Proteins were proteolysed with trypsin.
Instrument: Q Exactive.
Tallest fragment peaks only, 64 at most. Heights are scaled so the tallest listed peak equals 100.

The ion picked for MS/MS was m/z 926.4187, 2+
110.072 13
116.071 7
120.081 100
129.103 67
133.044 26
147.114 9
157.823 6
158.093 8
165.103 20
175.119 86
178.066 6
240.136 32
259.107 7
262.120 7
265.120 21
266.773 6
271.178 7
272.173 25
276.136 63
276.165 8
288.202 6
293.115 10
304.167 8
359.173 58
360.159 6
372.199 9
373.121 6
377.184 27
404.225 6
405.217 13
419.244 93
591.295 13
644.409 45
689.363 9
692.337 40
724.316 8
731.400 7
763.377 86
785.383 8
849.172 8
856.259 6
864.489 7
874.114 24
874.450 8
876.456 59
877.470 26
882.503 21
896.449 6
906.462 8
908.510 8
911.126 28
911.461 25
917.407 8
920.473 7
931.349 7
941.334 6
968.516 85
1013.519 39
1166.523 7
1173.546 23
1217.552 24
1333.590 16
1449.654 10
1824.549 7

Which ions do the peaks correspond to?
y1 at 175.12 | y2 at 288.20 | y3 at 419.24 | y5 at 591.30 | y6 at 692.34 | y7 at 763.38 | y8 at 876.46 | y9 at 1013.52 | y10 at 1173.55 | y11 at 1333.59 | y12^2+ at 724.32 | b3 at 405.22 | y1-NH3 at 158.09 | y2-NH3 at 271.18 | b2-H2O at 240.14 | parent-H2O^2+ at 917.41 | int. FN at 262.12 | int. DML at 360.16 | immonium H at 110.07 | immonium F at 120.08 | immonium C(cam) at 133.04

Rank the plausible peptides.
{"EKFNC[+57.0215]C[+57.0215]HLATGDMLR": "high"}

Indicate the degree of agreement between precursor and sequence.
Expected m/z 926.4186; deviation +0.1 ppm.

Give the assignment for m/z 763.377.
The ion y7 gives the peak at m/z 763.377; it corresponds to the last 7 residues (ATGDMLR), charge 1+.